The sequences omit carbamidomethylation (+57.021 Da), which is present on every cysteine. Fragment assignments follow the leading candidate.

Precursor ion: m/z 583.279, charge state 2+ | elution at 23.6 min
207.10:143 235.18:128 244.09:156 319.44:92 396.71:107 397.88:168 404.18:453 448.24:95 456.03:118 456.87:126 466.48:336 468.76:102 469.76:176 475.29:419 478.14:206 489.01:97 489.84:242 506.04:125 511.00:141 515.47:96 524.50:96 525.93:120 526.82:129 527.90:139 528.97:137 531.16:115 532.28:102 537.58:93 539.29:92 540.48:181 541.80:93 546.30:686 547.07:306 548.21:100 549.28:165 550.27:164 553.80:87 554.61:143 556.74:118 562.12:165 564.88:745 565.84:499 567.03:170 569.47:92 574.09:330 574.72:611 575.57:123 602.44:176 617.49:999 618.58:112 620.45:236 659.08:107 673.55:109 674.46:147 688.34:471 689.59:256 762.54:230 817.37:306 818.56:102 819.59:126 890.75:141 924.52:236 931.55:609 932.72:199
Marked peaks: y(4)+ at 404.18 | y(5)+ at 475.29 | y(6)+ at 546.30 | y(7)+ at 617.49 | y(8)+ at 688.34 | y(9)+ at 817.37 | y(10)+ at 931.55 | y(10)++ at 466.48 | b(2)+ at 235.18 | b(4)+ at 478.14 | b(5)+ at 549.28 | b(6)+ at 620.45 | b(8)+ at 762.54 | b(5)-H2O+ at 531.16 | a(2)+ at 207.10 | parent-H2O++ at 574.72 | y(7)+ isotope at 618.58 | y(9)+ isotope at 818.56 | y(10)+ isotope at 932.72
Peptide: SFNEAAAAGAEK 0.99
Measured neutral mass: 1164.543 Da; Residues the ladder does not order: S1-F2, G9-K12

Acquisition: Digestion: trypsin. Spectra were acquired on LTQ Orbitrap Elite. Expect fragment mass errors of up to 0.5 m/z.